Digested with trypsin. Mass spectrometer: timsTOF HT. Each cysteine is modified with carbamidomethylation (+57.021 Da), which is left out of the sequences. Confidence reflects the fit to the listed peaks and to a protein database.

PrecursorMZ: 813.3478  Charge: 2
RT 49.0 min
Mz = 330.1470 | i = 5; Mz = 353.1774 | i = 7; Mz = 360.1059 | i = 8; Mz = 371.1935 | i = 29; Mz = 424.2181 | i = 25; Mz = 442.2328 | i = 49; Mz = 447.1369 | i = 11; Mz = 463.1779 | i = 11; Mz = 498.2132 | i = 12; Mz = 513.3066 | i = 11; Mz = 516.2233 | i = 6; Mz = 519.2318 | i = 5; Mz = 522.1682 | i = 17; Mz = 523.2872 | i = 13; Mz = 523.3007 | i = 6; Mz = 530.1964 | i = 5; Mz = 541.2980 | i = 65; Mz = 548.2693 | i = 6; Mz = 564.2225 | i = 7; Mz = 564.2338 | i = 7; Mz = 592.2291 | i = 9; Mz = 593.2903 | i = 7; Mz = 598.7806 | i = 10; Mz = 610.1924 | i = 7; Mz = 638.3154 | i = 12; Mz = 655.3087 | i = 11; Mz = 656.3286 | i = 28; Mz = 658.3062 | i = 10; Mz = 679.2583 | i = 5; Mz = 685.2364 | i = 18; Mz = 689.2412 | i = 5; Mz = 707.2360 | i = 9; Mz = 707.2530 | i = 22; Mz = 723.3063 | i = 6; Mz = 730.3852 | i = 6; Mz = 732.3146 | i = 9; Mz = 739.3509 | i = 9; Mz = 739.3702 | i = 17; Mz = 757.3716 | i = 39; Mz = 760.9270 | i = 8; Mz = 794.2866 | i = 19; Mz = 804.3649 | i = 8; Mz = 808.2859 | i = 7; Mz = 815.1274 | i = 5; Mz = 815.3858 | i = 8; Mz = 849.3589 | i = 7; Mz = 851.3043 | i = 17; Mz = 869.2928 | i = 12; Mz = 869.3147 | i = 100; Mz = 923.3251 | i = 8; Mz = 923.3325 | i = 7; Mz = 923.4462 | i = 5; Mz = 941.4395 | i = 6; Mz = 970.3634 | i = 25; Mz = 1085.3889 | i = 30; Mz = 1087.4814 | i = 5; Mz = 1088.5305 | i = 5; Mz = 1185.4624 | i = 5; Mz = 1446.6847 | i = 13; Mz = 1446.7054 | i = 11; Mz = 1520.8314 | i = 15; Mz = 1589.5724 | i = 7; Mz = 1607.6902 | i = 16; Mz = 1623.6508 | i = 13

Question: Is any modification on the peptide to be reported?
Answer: No reportable modification.

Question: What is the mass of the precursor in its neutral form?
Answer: 1624.681 Da, found by subtracting 1.00728 from the m/z and multiplying the difference by 2.

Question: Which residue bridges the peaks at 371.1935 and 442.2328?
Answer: A residue mass of 71.0371, that of alanine (A), matches the observed gap of 71.0393.

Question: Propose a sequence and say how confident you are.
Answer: EIQAVDTPSYDEDSG
Confidence: firm

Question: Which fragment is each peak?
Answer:
522.1682 → y5
685.2364 → y6
869.3147 → y8
970.3634 → y9
1085.3889 → y10
371.1935 → b3
442.2328 → b4
541.2980 → b5
656.3286 → b6
757.3716 → b7
851.3043 → y8-H2O
424.2181 → b4-H2O
523.2872 → b5-H2O
638.3154 → b6-H2O
923.4462 → b9-H2O
513.3066 → a5
360.1059 → internal DED
447.1369 → internal DEDS
592.2291 → internal PSYDE
707.2530 → internal PSYDED

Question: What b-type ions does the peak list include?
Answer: b3, b4, b5, b6 and b7.